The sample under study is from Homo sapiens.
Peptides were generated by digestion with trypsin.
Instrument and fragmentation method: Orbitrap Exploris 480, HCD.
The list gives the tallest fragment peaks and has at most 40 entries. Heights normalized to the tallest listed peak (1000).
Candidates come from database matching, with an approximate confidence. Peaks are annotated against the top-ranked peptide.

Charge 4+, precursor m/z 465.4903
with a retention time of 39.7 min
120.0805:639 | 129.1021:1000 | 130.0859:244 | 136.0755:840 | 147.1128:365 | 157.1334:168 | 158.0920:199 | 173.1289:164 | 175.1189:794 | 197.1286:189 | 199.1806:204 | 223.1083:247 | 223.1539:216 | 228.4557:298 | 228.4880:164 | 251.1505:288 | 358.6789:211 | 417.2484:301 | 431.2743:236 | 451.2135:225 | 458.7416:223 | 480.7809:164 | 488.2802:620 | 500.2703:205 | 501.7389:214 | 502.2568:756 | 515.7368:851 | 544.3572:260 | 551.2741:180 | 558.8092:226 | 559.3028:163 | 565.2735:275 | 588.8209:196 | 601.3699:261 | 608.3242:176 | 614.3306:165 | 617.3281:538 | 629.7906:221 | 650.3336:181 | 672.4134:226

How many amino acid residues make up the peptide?
17 amino acid residues.

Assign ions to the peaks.
175.1189 [y1], 417.2484 [y3], 488.2802 [y4], 601.3699 [y5], 251.1505 [b2], 358.6789 [b6²⁺], 451.2135 [b9²⁺], 515.7368 [b10²⁺], 565.2735 [b11²⁺], 629.7906 [b12²⁺], 158.0920 [y1-NH3], 223.1539 [a2]

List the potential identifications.
#1 HLAQEHAGGEVELAIER, probability 99%
Looks chimeric with: LKEELQLSDEQLQKR (4+, m/z 465.01): 431.2743 [y3], 500.2703 [b4], 544.3572 [y4], 672.4134 [y5]